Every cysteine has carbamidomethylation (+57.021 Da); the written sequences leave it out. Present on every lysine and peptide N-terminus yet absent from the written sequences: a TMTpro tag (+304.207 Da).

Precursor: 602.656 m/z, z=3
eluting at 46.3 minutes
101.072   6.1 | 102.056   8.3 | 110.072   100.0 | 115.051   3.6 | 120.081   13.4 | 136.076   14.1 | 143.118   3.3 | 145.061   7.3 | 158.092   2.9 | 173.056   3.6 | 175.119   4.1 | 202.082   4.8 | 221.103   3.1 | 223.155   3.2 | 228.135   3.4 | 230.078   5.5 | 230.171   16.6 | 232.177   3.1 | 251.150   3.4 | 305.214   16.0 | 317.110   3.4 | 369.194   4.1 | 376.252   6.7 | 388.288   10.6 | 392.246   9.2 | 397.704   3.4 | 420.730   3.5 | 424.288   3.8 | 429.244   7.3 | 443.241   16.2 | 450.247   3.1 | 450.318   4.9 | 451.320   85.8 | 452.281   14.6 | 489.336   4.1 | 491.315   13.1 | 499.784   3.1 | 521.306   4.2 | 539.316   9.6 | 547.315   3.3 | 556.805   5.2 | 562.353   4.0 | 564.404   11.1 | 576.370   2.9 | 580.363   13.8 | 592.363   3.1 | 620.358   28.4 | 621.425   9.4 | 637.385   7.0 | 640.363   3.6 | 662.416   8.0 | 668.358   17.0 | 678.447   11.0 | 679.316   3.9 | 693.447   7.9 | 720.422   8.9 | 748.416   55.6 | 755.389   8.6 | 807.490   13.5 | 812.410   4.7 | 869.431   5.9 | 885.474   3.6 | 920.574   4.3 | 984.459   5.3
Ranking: {"FSESGGDGSGGIK": "firm, 99%"}
Modified residues: only the fixed ones
Calculated monoisotopic mass: 1804.9452 Da
Precursor neutral mass: 1804.946 Da
What each peak is: 102.056 -> imm E, 120.081 -> imm F, 202.082 -> internal-SGG, 228.135 -> internal-GGI, 230.078 -> internal-GGD, 305.214 -> cleaved tag, 317.110 -> internal-SGGD, 424.288 -> a1, 451.320 -> y1, 452.281 -> b1, 521.306 -> b2-18, 539.316 -> b2, 564.404 -> y2, 621.425 -> y3, 640.363 -> a3, 668.358 -> b3, 678.447 -> y4, 755.389 -> b4, 812.410 -> b5, 869.431 -> b6, 984.459 -> b7
Apparently also in the isolation window: SVEQHLNLEK (3+), giving 491.315 -> b2, 580.363 -> y2, 620.358 -> b3, 693.447 -> y3, 748.416 -> b4, 807.490 -> y4, 885.474 -> b5, 920.574 -> y5

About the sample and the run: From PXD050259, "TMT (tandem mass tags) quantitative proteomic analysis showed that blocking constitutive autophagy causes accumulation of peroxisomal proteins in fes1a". Species sampled: Arabidopsis thaliana. The sample: material: seedlings; medium: MS solid medium. Digestion was done with trypsin. The instrument in this experiment was Q Exactive HF; ions were fragmented by HCD.